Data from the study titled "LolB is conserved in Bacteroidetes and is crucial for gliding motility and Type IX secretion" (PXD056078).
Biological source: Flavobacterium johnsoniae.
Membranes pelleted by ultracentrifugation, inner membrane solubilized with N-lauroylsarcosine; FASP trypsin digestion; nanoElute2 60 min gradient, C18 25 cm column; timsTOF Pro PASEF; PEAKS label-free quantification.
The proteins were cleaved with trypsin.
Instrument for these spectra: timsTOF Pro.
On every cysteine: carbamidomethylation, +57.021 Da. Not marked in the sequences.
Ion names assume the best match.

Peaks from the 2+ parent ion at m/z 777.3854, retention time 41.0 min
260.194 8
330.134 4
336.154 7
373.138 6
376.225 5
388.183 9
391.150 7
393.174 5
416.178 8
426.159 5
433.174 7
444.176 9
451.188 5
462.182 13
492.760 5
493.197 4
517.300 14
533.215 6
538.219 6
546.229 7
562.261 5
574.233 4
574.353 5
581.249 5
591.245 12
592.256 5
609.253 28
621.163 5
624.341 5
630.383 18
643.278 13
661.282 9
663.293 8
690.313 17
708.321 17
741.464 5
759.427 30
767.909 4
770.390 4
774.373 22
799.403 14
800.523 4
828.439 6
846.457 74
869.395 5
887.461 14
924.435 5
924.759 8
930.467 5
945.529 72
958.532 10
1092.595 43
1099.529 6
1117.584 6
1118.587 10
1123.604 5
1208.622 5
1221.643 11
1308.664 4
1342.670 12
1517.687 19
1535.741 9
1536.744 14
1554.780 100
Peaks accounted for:
260.19  y2
444.18  b5-H2O
462.18  b5
517.30  y4
591.25  b6-H2O
609.25  b6
630.38  y5
690.31  b7-H2O
708.32  b7
759.43  y6
828.44  y7-H2O
846.46  y7
945.53  y8
1092.60  y9
1221.64  y10
1308.66  y11
Top hit: ASSSEFVSEIEQIK
Conf.: very high
Mods: none
Molecular formula: C67H108N16O26
Calculated monoisotopic mass: 1552.7621 Da
Matched intensity: 46%
Bonds covered: 9 of 13
Neutral mass: 1552.756 Da
Residues the ladder does not order: A1-S3, E11-Q12, I13-K14